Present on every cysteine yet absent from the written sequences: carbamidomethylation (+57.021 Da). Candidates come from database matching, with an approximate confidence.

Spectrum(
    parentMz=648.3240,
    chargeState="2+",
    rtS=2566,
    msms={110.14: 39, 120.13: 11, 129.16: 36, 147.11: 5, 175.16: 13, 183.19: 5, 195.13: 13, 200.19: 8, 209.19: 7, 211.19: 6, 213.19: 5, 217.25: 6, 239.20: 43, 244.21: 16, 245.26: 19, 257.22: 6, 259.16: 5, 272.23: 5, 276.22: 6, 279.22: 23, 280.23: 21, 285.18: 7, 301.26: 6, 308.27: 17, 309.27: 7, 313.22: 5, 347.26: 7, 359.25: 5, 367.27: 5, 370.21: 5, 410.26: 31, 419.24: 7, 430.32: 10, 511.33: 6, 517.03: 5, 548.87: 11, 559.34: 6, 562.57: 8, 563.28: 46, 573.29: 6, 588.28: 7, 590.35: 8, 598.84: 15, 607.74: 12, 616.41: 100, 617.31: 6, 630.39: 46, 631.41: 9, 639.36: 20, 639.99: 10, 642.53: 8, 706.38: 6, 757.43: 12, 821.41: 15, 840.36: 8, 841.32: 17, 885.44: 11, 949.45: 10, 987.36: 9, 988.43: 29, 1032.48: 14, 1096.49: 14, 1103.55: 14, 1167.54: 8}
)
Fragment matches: 175.16 (y1); 359.25 (y3); 430.32 (y4); 559.34 (y5); 706.38 (y6); 821.41 (y7); 949.45 (y8); 1096.49 (y9); 548.87 (y9^2); 1167.54 (y10); 200.19 (b2); 347.26 (b3); 590.35 (b5); 183.19 (b2-NH3); 573.29 (b5-NH3); 1103.55 (b10-H2O); 639.36 (p-H2O^2); 120.13 (immonium F)
Putative peptide: KAFQDM[+15.9949]EAALR
Conf.: high, 99%
PTMs: oxidation on M6; Formula: C55H90N16O18S; Precursor mass error: -0.4 ppm; Bonds covered: 9 of 10

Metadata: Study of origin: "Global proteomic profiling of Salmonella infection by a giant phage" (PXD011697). Cleavage enzyme: trypsin. Note that the instrument was Orbitrap Fusion Lumos. The fragment scans are low resolution (about ±0.5 m/z).